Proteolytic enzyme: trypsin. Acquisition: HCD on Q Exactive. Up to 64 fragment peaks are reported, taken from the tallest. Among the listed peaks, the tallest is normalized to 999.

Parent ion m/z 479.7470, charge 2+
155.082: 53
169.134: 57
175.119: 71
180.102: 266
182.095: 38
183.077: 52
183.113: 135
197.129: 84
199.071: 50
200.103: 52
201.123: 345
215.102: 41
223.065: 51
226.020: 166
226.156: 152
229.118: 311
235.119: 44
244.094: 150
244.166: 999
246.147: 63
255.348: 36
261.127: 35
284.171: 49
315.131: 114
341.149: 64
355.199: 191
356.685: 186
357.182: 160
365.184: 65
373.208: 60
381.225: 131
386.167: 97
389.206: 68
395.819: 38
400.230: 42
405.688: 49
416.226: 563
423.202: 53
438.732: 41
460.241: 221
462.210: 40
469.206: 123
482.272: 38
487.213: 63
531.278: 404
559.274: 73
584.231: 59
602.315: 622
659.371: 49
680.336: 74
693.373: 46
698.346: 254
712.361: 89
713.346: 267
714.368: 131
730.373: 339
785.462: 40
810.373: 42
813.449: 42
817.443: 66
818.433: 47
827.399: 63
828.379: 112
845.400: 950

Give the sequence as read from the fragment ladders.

Precursor: m/z 479.7470; charge: 2+; neutral mass: 957.479 Da.

y ions, from the C-terminus, starting at water plus a proton (19.018):
y2 244.166: +225.148 = tentatively K + P, order unknown
y3 373.208: +129.042 = E
y4 460.241: +87.033 = S
y5 531.278: +71.037 = A
y6 602.315: +71.037 = A
y7 730.373: +128.058 = Q
y8 845.400: +115.027 = D
Whole peptide (MH+) minus the last y ion: 113.09 = L/I

Partial sequence: LDQAASE{225.148}. Leu and Ile weigh the same, so both are written L.

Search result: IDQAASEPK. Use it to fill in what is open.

225.148 = PK (calculated 225.148)
Its calculated mass is 957.477 Da, and the precursor gives 957.479.

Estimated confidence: 99%
Assignments: {"244.17": "y2 +PK", "373.21": "y3 +E", "460.24": "y4 +S", "531.28": "y5 +A", "602.32": "y6 +A", "730.37": "y7 +Q", "845.40": "y8 +D", "423.20": "y8++", "229.12": "b2 +ID", "226.16": "y2-H2O", "355.20": "y3-H2O", "712.36": "y7-H2O", "713.35": "y7-NH3", "356.69": "y7-H2O++", "828.38": "y8-NH3", "201.12": "a2", "200.10": "internal-QA", "244.09": "internal-DQ", "315.13": "internal-DQA", "386.17": "internal-DQAA"}